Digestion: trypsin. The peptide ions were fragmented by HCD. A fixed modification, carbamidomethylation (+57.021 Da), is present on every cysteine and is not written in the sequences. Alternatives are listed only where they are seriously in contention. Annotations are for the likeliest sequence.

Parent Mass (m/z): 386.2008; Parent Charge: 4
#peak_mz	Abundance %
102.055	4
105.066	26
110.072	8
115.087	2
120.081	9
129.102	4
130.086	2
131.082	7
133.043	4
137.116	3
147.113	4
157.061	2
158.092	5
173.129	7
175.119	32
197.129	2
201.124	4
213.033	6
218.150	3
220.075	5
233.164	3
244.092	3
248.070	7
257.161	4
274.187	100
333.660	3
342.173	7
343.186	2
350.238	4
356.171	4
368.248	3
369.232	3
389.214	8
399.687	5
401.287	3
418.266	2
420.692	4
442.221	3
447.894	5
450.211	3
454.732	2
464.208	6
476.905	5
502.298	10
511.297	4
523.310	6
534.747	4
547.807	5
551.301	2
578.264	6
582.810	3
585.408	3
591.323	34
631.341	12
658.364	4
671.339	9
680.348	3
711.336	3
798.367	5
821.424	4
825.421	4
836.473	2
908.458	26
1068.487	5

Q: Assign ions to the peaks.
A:
- 175.119: y1 +R
- 274.187: y2 +V
- 389.214: y3 +D
- 502.298: y4 +L
- 631.341: y5 +E
- 825.421: y7 +GH
- 547.807: y9++ +LR
- 591.323: y10++ +S
- 671.339: y11++ +C
- 447.894: y11+++
- 476.905: y12+++ +S
- 201.124: b2 +LS
- 158.092: y1-NH3
- 257.161: y2-NH3
- 582.810: y10-NH3++
- 173.129: a2
- 220.075: int(SC-CO)
- 248.070: int(SC)
- 102.055: imm E
- 110.072: imm H
- 133.043: imm C(cam)

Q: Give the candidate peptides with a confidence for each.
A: LSCSLRGHELDVR - 0.99

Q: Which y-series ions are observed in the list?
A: y1, y2, y3, y4, y5, y7, y9, y10, y11 and y12.

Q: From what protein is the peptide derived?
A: Phospholipase A-2-activating protein (PLAA, Q9Y263), residues 10 to 22.